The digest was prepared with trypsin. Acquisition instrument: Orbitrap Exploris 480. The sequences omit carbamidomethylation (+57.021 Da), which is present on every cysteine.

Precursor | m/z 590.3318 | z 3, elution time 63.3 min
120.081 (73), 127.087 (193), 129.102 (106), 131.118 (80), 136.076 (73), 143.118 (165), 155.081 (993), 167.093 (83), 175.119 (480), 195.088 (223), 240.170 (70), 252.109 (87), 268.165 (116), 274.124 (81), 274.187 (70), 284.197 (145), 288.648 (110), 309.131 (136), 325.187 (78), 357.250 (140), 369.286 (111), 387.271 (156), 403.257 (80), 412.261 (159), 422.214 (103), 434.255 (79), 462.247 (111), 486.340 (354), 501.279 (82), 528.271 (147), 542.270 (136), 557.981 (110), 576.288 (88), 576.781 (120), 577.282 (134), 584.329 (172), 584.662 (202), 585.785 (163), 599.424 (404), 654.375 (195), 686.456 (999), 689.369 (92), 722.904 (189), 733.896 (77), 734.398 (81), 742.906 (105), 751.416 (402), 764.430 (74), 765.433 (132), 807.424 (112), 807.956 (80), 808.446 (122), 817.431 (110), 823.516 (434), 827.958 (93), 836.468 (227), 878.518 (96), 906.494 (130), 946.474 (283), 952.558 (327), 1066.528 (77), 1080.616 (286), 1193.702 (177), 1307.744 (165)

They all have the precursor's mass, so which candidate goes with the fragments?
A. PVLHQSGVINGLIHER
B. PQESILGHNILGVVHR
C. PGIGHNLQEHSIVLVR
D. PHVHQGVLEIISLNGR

Answer: C, PGIGHNLQEHSIVLVR. Matched b and y ion counts: 2 for A, 2 for B, 28 for C and 2 for D.

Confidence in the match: 99%
Annotated peaks:
| m/z | ion |
|---|---|
| 127.087 | a2 |
| 155.081 | b2 |
| 167.093 | int. GH-CO |
| 175.119 | y1 |
| 195.088 | int. GH |
| 240.170 | a3 |
| 252.109 | int. HN |
| 268.165 | b3 |
| 274.187 | y2 |
| 288.648 | b6++ |
| 309.131 | int. GHN |
| 325.187 | b4 |
| 387.271 | y3 |
| 403.257 | y7-H2O++ |
| 412.261 | y7++ |
| 422.214 | int. IGHN |
| 462.247 | b5 |
| 486.340 | y4 |
| 501.279 | y13+++ |
| 542.270 | b10++ |
| 557.981 | y15+++ |
| 576.288 | b6 |
| 576.781 | b11-H2O++ |
| 577.282 | b11-H2O++ 13C |
| 584.329 | precursor-H2O+++ |
| 584.662 | precursor-NH3+++ |
| 585.785 | b11++ |
| 599.424 | y5 |
| 654.375 | y11++ |
| 686.456 | y6 |
| 689.369 | b7 |
| 722.904 | y12++ |
| 742.906 | y13-NH3++ |
| 751.416 | y13++ |
| 807.956 | y14++ |
| 817.431 | b8 |
| 823.516 | y7 |
| 827.958 | y15-NH3++ |
| 836.468 | y15++ |
| 946.474 | b9 |
| 952.558 | y8 |
| 1080.616 | y9 |
| 1193.702 | y10 |
| 1307.744 | y11 |